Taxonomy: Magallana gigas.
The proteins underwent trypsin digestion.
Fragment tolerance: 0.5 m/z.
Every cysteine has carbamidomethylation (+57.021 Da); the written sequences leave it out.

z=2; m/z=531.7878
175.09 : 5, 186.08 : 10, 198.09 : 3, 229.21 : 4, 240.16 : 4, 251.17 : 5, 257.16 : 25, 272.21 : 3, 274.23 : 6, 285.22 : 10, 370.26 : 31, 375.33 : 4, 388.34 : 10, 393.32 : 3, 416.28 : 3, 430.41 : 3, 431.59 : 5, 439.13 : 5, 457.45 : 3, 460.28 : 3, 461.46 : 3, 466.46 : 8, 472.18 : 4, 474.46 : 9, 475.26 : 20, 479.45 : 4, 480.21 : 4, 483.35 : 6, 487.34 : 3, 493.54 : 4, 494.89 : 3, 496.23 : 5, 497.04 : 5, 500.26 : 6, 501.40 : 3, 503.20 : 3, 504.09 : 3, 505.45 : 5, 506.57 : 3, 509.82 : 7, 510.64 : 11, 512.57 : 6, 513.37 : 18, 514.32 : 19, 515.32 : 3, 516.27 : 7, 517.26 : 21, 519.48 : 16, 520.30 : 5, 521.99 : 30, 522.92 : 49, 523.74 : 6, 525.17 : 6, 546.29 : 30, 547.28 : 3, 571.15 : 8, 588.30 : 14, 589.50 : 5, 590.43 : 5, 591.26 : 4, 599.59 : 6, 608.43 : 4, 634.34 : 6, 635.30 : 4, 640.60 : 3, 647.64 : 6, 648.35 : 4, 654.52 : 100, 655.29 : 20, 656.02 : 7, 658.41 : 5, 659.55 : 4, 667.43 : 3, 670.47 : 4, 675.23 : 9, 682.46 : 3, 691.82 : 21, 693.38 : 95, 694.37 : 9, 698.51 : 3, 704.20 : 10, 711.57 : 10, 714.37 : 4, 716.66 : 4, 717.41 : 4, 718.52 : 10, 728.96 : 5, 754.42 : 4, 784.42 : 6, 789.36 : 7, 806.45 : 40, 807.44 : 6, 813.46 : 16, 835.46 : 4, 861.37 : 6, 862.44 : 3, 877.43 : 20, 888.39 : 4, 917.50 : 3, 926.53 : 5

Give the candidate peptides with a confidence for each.
NAALFASNVR
Posterior probability: 99%

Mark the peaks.
y1 (175.09) | b2 (186.08) | a3 (229.21) | b3-NH3 (240.16) | b3 (257.16) | y2 (274.23) | b4 or y3-H2O (370.26) | y3 (388.34) | y4 (475.26) | b5-NH3 (500.26) | b5 (517.26) | prec-H2O²⁺ (522.92) | y5 (546.29) | y5 isotope (547.28) | b6 (588.30) | b7-NH3 (658.41) | y6 (693.38) | y6 isotope (694.37) | b8 (789.36) | y7 (806.45) | y7 isotope (807.44) | y8 (877.43) | b9 (888.39)

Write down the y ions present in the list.
y1, y2, y3, y4, y5, y6, y7 and y8.